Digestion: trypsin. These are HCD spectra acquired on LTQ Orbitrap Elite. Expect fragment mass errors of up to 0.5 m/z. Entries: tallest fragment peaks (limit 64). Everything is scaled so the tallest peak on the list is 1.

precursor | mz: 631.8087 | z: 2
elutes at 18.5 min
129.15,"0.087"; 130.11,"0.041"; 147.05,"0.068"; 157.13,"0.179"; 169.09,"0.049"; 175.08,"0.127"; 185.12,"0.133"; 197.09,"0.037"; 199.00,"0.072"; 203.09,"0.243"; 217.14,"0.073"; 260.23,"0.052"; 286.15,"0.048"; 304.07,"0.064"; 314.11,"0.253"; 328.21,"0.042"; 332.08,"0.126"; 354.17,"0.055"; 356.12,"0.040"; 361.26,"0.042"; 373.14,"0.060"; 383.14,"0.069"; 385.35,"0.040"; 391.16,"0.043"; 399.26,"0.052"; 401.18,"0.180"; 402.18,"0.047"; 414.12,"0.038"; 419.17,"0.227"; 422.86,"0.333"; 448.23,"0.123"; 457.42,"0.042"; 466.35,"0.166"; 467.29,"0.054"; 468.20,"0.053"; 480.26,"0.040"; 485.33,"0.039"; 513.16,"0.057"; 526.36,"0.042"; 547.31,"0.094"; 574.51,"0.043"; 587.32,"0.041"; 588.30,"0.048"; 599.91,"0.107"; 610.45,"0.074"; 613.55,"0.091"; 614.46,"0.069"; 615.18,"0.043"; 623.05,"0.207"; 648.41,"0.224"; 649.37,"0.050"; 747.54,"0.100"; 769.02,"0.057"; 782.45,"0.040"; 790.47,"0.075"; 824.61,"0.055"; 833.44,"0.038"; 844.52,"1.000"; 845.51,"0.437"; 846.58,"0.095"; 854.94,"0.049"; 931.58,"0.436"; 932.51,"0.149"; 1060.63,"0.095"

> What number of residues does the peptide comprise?
12 residues.

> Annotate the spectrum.
147.05 = y1 +K, 448.23 = y4 +ETA, 547.31 = y5 +V, 648.41 = y6 +T, 747.54 = y7 +V, 844.52 = y8 +P, 422.86 = y8^2, 931.58 = y9 +S, 466.35 = y9^2, 1060.63 = y10 +E, 574.51 = y11^2 +S, 203.09 = b2 +DS, 332.08 = b3 +E, 419.17 = b4 +S, 615.18 = b6 +PV, 129.15 = y1-H2O, 185.12 = b2-H2O, 314.11 = b3-H2O, 401.18 = b4-H2O, 175.08 = a2, 304.07 = a3, 391.16 = a4, 587.32 = a6, 623.05 = p-H2O^2, 649.37 = y6 isotope, 845.51 = y8 isotope, 932.51 = y9 isotope

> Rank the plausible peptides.
DSESPVTVETAK [0.99]

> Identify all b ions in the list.
b2, b3, b4 and b6.

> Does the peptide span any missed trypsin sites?
Count: 0.